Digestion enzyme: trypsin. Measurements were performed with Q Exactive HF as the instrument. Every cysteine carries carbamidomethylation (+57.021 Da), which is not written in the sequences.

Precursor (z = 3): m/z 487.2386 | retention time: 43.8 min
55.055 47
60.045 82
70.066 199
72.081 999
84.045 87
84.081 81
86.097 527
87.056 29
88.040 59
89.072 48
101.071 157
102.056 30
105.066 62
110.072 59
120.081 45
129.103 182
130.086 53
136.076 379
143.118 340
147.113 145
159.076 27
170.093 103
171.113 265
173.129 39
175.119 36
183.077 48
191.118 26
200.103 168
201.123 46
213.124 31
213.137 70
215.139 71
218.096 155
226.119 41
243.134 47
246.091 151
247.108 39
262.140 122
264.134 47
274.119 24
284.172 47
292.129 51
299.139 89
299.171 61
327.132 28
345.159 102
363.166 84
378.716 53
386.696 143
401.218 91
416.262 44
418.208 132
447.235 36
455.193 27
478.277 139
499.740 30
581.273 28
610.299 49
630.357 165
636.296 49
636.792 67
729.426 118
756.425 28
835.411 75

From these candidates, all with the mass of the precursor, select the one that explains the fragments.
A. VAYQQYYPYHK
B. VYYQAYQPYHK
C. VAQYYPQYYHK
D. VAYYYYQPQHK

VAQYYPQYYHK, choice C. How many b and y ions match? 5 for A, 5 for B, 10 for C and 3 for D.

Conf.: 99%
Assigned peaks: imm(P) (70.066), imm(V) (72.081), imm(Q-NH3) (84.045), imm(K-NH3) (84.081), imm(Q) (101.071), imm(H) (110.072), y1-H2O (129.103), y1-NH3 (130.086), imm(Y) (136.076), a2 (143.118), y1 (147.113), b2 (171.113), internal AQ (200.103), internal PQ (226.119), internal QY-CO (264.134), y2 (284.172), internal QY (292.129), internal YY-CO (299.139), b3 (299.171), internal YY (327.132), internal AQY (363.166), y6++ (418.208), y3 (447.235), internal QYY (455.193), y7++ (499.740), y8++ (581.273), y4 (610.299), y9-NH3++ (636.792), y6 (835.411)